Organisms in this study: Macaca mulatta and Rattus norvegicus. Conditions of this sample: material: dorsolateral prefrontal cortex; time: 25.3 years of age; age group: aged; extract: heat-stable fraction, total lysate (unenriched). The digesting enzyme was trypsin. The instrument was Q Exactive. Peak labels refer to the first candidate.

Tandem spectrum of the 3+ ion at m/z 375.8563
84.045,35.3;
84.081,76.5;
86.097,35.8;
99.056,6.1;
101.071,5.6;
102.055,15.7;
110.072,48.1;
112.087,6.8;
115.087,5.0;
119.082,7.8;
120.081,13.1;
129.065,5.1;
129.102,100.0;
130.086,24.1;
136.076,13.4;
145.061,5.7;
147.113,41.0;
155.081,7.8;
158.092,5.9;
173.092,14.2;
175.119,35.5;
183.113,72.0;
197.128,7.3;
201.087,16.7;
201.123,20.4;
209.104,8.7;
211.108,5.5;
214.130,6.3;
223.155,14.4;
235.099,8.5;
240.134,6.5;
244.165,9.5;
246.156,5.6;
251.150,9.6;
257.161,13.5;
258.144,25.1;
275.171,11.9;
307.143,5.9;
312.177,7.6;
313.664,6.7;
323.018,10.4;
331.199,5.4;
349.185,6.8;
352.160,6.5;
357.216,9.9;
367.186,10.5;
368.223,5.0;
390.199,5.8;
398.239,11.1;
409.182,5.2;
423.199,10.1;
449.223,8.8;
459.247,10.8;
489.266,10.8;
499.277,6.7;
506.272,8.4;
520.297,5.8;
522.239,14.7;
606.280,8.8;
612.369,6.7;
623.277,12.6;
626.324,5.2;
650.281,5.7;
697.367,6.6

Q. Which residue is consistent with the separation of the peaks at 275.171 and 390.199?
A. The separation is 115.028, consistent with aspartate (D) at residue mass 115.027.

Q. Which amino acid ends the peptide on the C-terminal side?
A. Lysine (K)

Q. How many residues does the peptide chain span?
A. 10 residues long.

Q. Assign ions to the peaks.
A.
y1 +K 147.113
y2 +Q 275.171
y3 +D 390.199
y4 +V 489.266
y5 +H 626.324
y5(2+) 313.664
y6 +A 697.367
y6(2+) 349.185
y8(2+) +AE 449.223
y1-H2O 129.102
y1-NH3 130.086
y2-H2O 257.161
y2-NH3 258.144
b2-H2O 211.108
a1 102.055
a2 201.123
int. HVD 352.160
int. AEAH 409.182
int. AHVD 423.199
E-H2O immonium 84.045
K-NH3 immonium 84.081
Q immonium 101.071
H immonium 110.072

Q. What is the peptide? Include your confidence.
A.
1. EVAEAHVDQK, 0.99

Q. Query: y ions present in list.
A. y1, y2, y3, y4, y5, y6 and y8.